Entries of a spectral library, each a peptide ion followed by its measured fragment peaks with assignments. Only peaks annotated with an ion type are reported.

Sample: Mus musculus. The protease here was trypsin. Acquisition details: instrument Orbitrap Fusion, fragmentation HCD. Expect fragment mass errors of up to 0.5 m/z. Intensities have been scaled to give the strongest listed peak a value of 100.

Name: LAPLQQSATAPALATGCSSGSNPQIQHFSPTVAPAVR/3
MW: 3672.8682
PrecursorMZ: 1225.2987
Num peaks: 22
175.12 5 y1
282.21 6 b3
442.28 9 y4
513.32 10 y5
523.32 5 b5
651.37 6 b6
810.52 13 y8
811.54 6 y8 iso1
824.66 12 y15^2+
897.56 11 y9
898.56 5 y9 iso1
981.61 6 b10
1044.61 9 y10
1088.19 10 y33-18^3+ or y33-17^3+
1158.29 22 y35-18^3+ or y35-17^3+
1171.23 11 y23^2+
1181.72 10 y11
1206.85 17 y24^2+
1298.71 6 y26^2+
1347.52 100 y27^2+
1382.98 19 y28^2+
1433.60 14 y29^2+
Probability correct: 0.99

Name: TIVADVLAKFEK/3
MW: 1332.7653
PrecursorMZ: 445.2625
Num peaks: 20
187.23 100 a2
215.21 15 b2
286.17 20 a3
341.04 30 y9^3+
417.98 7 y7^2+
423.23 7 y3
424.19 2 y3 iso1
475.51 7 y8^2+
511.02 16 y9^2+
560.59 12 y10^2+
622.40 16 y5
623.35 7 y5 iso1
735.44 20 y6
736.44 10 y6 iso1
834.54 6 y7
835.52 4 y7 iso1
949.54 15 y8
950.52 10 y8 iso1
1020.54 9 y9
1021.54 7 y9 iso1
Probability correct: 0.99